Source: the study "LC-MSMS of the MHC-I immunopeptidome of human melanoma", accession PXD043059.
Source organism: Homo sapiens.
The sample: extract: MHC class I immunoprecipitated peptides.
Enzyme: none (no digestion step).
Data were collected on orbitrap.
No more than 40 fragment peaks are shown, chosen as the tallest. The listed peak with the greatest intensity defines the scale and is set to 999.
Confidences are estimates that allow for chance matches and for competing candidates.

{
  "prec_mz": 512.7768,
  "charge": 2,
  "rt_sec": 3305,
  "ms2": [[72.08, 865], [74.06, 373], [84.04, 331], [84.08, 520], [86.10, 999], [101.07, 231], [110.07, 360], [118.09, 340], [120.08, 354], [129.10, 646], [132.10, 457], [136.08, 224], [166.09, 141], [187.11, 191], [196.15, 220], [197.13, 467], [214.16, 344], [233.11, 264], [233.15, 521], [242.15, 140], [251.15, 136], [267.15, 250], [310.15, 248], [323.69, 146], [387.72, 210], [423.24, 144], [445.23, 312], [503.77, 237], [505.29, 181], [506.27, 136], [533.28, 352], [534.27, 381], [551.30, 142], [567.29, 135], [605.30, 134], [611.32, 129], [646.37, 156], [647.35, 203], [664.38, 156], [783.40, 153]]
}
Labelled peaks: y1 at 118.09, y2 at 233.11, y5 at 611.32, y7 at 783.40, b2 at 242.15, b5 at 551.30, b6 at 664.38, b5-H2O at 533.28, b5-NH3 at 534.27, b5-H2O(2+) at 267.15, b6-H2O at 646.37, b6-NH3 at 647.35, b6-H2O(2+) at 323.69, b7-H2O(2+) at 387.72, b8-H2O(2+) at 445.23, a1 at 101.07, a2 at 214.16, prec-H2O(2+) at 503.77, int(HL) at 251.15, int(TAH) at 310.15, int(LTAH) at 423.24, imm(V) at 72.08, imm(T) at 74.06, imm(Q-NH3) at 84.04, imm(L/I) at 86.10, imm(H) at 110.07
Proposed peptide: QLTAHLQDV - confident
Mods: none
Monoisotopic mass: 1023.5349 Da
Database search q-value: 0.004
Measured neutral mass: 1023.539 Da
Residues the ladder does not order: Q1-L2, T3-A4